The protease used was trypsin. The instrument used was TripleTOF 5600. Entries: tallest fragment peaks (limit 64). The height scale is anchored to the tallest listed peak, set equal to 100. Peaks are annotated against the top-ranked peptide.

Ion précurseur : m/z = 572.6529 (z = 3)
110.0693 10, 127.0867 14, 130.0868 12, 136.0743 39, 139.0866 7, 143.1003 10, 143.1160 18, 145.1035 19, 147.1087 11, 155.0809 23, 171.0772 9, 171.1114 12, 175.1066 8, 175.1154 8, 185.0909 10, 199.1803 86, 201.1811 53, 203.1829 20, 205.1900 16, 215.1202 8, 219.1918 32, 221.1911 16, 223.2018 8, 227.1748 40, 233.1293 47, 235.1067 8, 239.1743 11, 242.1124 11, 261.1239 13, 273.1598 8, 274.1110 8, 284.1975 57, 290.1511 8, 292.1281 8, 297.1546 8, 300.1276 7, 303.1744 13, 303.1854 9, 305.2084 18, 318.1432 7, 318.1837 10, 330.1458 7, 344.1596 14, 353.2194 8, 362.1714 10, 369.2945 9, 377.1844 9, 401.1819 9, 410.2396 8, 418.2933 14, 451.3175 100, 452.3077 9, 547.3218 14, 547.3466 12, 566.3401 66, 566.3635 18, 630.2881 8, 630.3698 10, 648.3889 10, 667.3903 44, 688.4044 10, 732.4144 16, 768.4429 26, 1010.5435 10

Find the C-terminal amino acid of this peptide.
The residue is lysine (K).

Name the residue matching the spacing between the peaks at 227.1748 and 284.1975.
Between the peaks lies a gap of 57.0227, matching glycine (G), for which the residue mass is 57.0215.

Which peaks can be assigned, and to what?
[(451.3175, "y_1"), (199.1803, "a_2"), (566.3401, "y_2"), (284.1975, "b_3"), (233.1293, "internal PY-CO"), (667.3903, "y_3"), (227.1748, "b_2"), (136.0743, "imm(Y)"), (768.4429, "y_4"), (155.0809, "internal GP"), (143.1160, "internal LG-CO"), (127.0867, "internal GP-CO"), (344.1596, "internal PYT-H2O"), (261.1239, "internal PY"), (171.1114, "internal LG"), (242.1124, "internal SGP"), (362.1714, "internal PYT"), (1010.5435, "y_6-H2O"), (688.4044, "b_7"), (235.1067, "internal FS"), (292.1281, "internal FSG"), (318.1432, "internal GPY")]

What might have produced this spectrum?
LLGLFSGPYTTDK(itraq8)
Assignment confidence: very high, 99%

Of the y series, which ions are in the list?
y1, y2, y3 and y4.

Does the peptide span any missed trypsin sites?
None.

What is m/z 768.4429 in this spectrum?
It is y_4 at m/z 768.4429: the last 4 residues (TTDK), charge 1+.

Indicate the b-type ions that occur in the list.
b2, b3 and b7.